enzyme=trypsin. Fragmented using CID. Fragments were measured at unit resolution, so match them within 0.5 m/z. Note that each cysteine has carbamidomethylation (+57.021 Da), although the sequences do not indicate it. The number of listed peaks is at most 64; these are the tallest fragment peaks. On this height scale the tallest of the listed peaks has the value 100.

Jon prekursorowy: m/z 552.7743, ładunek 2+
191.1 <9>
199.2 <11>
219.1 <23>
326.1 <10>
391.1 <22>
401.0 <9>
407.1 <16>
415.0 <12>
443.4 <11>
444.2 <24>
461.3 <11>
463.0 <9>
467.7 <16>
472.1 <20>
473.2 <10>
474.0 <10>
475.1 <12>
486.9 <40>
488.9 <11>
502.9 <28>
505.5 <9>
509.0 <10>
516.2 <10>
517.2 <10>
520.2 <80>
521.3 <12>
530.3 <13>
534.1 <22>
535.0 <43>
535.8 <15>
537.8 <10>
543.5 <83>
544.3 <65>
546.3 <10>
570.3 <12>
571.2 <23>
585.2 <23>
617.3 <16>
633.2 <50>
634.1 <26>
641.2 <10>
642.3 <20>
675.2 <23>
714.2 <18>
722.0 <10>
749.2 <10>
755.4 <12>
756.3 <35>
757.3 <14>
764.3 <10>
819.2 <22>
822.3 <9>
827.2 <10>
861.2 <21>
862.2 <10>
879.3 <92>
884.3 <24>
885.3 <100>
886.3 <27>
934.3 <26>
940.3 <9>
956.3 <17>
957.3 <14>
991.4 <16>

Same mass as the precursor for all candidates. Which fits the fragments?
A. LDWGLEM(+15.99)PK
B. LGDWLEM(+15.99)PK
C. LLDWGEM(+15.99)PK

B. Matched b and y ions per candidate: 9 for A, 11 for B and 6 for C.

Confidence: secure, 99%
Marked peaks:
543.5 parent-H2O^2
520.2 y4
633.2 y5
634.1 y5 13C
934.3 y7
585.2 b5
391.1 y3
819.2 y6
861.2 b7
472.1 b4
714.2 b6
467.7 y7^2
991.4 y8
521.3 y4 13C
862.2 b7 13C
940.3 b8-H2O